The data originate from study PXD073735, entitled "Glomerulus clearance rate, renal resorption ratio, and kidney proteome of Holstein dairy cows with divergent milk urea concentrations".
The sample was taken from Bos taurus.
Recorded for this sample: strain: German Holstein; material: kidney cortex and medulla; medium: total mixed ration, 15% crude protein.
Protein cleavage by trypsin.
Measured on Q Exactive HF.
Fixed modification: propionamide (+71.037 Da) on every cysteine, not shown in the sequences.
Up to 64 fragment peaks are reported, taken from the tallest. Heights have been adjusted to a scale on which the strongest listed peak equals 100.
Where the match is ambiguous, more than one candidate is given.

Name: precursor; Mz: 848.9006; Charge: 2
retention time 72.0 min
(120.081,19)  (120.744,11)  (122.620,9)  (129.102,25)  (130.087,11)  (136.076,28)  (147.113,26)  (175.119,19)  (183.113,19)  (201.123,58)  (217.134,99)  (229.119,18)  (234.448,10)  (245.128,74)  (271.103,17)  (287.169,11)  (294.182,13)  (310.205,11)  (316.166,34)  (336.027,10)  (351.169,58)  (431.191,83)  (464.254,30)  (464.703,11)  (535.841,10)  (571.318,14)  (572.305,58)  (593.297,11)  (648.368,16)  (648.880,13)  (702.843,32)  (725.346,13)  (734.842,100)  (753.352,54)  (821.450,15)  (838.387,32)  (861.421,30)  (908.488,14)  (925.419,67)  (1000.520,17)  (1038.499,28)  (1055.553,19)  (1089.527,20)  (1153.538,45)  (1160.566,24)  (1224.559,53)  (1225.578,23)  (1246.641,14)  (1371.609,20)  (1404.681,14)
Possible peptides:
* EVPFADLSNMEIGM[Oxidation]K, high
Mods: oxidation on M14 | Intensity explained: 57% | Bond coverage: 11 of 14 | Source protein: Scaffold protein ILK (ILK, Q3SWY2) | Protein positions: 389-403 | Species: Bos taurus | Neutral mass: 1695.787 Da
Assignments: [(147.113, "y1+"), (351.169, "y3+"), (464.254, "y4+"), (593.297, "y5+"), (838.387, "y7+"), (925.419, "y8+"), (1038.499, "y9+"), (1153.538, "y10+"), (1224.559, "y11+"), (1371.609, "y12+"), (734.842, "y13++"), (229.119, "b2+"), (129.102, "y1-H2O+"), (130.087, "y1-NH3+"), (861.421, "y8-CH4SO+"), (1089.527, "y10-CH4SO+"), (1160.566, "y11-CH4SO+"), (1404.681, "y13-CH4SO+"), (702.843, "y13-CH4SO++"), (201.123, "a2+"), (316.166, "PFA internal"), (431.191, "PFAD internal"), (120.081, "imm. F")]
Apparently also in the isolation window: THTQDAVPLTLGQEFSGYVQQVK (3+, m/z 849.43): b7+ 753.352, y7+ 821.450, y8+ 908.488, y9+ 1055.553